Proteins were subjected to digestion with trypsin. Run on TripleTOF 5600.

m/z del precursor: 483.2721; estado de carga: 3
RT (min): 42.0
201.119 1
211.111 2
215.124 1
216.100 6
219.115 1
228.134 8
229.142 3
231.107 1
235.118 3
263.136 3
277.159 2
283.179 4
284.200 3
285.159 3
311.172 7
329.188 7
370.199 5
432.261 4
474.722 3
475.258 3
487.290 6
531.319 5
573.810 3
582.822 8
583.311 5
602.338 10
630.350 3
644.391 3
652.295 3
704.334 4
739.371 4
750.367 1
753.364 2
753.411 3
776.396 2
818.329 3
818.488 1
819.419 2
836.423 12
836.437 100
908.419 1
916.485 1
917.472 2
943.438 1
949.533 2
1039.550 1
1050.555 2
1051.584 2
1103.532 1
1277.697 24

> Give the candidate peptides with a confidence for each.
AVINTIPHDVVNR 0.99

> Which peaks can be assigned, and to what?
487.290 y4, 739.371 y6, 370.199 y6^2, 836.437 y7, 949.533 y8, 475.258 y8^2, 1050.555 y9, 1277.697 y11, 284.200 b3, 819.419 y7-NH3, 573.810 y10-H2O^2, 630.350 y11-H2O^2, 216.100 NT internal, 228.134 IN internal, 235.118 PH internal

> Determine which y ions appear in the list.
y4, y6, y7, y8, y9 and y11.

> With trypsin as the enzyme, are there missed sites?
There are none.